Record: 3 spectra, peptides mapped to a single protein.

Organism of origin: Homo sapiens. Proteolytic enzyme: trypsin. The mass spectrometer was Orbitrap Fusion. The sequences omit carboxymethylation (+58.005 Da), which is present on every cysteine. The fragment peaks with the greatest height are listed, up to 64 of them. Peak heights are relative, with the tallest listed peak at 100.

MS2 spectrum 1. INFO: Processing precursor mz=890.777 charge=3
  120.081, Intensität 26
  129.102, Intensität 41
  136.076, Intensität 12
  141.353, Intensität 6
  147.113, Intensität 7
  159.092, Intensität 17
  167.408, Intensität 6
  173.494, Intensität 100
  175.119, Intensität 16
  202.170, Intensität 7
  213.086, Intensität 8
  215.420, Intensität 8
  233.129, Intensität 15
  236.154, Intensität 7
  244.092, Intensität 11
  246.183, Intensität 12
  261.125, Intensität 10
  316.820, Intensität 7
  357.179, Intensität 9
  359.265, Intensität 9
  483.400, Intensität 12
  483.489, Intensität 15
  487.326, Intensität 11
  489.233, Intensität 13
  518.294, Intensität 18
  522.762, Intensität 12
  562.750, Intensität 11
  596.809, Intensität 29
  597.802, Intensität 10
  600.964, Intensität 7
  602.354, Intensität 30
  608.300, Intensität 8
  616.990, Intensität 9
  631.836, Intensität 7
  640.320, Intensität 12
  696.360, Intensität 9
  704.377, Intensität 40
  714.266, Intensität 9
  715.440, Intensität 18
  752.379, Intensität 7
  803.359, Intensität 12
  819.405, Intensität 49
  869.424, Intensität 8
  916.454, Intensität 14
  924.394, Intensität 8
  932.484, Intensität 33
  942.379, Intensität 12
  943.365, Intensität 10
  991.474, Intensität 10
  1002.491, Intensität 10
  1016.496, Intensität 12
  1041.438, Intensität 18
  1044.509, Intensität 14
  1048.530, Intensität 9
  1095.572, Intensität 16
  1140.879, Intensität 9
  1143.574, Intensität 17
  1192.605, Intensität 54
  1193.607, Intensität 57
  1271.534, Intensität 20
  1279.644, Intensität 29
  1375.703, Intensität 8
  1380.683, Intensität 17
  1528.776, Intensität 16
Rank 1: IKESSGWQQVFTSPYLDWTIER
Probability correct: 0.99
Fragment assignments: 175.119 y1, 518.294 y4, 704.377 y5, 819.405 y6, 932.484 y7, 1192.605 y9, 596.809 y9^2, 1279.644 y10, 640.320 y10^2, 1380.683 y11, 916.454 b8, 1044.509 b9, 522.762 b9^2, 1143.574 b10, 696.360 b12^2, 869.424 y14-17^2, 489.233 int. PYLD, 120.081 Imm-F, 136.076 Imm-Y, 159.092 Imm-W, 1193.607 y9 13C

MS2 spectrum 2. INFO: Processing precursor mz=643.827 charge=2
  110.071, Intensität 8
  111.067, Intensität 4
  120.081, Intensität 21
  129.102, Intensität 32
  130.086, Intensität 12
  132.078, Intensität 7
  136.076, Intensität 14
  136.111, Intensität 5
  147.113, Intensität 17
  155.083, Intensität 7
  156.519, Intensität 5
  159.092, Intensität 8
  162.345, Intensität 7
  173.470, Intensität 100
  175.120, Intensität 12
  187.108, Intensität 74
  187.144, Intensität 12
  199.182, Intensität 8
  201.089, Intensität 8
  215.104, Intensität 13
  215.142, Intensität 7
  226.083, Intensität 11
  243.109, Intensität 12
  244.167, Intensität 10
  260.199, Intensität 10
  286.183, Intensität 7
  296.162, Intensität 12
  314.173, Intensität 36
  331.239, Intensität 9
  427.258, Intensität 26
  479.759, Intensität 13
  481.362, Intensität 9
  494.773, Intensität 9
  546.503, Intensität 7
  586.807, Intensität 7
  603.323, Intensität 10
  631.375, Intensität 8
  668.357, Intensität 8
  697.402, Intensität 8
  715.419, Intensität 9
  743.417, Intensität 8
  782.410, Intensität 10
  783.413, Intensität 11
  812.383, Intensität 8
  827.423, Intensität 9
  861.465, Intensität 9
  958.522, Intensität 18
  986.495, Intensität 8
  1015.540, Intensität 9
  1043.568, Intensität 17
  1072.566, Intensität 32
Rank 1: DVGGPTEEELLK
Probability correct: 0.99
Fragment assignments: 147.113 y1, 260.199 y2, 631.375 y5, 861.465 y7, 958.522 y8, 479.759 y8^2, 1015.540 y9, 1072.566 y10, 215.104 b2, 129.102 y1-18, 130.086 y1-17, 187.108 a2

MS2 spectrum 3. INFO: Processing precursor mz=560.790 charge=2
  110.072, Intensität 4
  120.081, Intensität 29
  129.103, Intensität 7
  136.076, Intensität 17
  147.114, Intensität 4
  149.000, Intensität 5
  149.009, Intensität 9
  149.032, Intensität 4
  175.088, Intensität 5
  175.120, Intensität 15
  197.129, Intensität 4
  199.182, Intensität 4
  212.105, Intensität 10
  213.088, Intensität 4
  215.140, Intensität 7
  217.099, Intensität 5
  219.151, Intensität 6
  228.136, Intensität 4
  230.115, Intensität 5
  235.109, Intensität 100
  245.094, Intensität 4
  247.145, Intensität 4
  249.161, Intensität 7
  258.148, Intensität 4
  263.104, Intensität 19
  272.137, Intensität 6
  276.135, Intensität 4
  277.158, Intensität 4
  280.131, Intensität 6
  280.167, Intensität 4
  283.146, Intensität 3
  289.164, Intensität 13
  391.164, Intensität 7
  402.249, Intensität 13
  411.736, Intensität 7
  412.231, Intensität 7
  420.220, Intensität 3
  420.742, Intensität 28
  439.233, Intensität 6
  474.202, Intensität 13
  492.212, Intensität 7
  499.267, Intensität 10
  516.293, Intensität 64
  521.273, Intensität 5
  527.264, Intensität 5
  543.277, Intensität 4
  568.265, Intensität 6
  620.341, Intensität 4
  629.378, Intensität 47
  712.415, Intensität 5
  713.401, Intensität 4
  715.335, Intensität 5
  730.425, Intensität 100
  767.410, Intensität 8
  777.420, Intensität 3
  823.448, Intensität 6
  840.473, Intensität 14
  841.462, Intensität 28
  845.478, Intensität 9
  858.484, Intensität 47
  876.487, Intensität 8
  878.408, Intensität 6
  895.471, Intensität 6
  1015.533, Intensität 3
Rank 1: DFQTINLNR
Probability correct: 0.99
Fragment assignments: 175.120 y1, 289.164 y2, 402.249 y3, 516.293 y4, 629.378 y5, 730.425 y6, 858.484 y7, 263.104 b2, 391.164 b3, 492.212 b4, 272.137 y2-17, 499.267 y4-17, 712.415 y6-18, 713.401 y6-17, 840.473 y7-18, 841.462 y7-17, 420.742 y7-18^2, 245.094 b2-18, 474.202 b4-18, 235.109 a2, 197.129 int. TI-18, 212.105 int. QT-18, 215.140 int. TI, 228.136 int. IN, 230.115 int. QT, 276.135 int. FQ, 120.081 Imm-F

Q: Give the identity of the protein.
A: BTB/POZ domain-containing protein KCTD3 (KCTD3, Q9Y597).

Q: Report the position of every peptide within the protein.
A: IKESSGWQQVFTSPYLDWTIER (210-231), DVGGPTEEELLK (583-594), DFQTINLNR (670-678).

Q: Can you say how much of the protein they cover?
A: Coverage by residue: 43 of 815 (5%).